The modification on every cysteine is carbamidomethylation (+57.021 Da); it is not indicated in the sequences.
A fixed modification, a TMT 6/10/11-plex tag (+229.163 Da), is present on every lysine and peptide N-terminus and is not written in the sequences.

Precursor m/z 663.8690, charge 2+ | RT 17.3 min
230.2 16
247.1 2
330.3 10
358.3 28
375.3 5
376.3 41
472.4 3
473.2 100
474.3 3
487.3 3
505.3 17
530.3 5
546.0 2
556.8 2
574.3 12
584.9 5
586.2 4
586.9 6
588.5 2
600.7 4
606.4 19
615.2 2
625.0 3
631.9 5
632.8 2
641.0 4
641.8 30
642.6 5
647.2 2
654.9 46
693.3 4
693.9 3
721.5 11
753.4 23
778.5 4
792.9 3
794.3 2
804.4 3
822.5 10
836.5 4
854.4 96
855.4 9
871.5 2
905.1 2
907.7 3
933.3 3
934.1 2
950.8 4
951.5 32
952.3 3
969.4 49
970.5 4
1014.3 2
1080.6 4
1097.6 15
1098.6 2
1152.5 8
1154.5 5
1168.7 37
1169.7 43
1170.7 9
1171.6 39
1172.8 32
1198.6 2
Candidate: QDTFTEK
Conf.: 0.99
Lower-ranked matches: none close
Mods: only the fixed ones; Precursor mass error: +0.1 ppm; From protein: Intermembrane lipid transfer protein VPS13A (Vps13a, Q5H8C4); Precursor neutral mass: 1325.723 Da
What each peak is: 473.2 is b2, 854.4 is y5, 969.4 is y6, 654.9 is parent-H2O^2, 376.3 is y1, 951.5 is b6, 358.3 is b1, 753.4 is y4, 606.4 is y3, 505.3 is y2, 574.3 is b3, 721.5 is b4, 330.3 is a1, 822.5 is b5, 855.4 is y5+i, 970.5 is y6+i, 836.5 is y5-H2O, 804.4 is b5-H2O, 487.3 is y2-H2O, 952.3 is b6+i, 474.3 is b2+i

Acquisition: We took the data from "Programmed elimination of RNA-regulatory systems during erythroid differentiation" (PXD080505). Species listed for the study: Homo sapiens and Mus musculus. Sample details: material: sorted blood reticulocytes; method: TMT multiplexed, SPS-MS3 with FAIMS; fraction: BPRP fraction 11. Digestion of the proteins employed trypsin. Dissociation method: CID. Fragment tolerance: 0.5 m/z.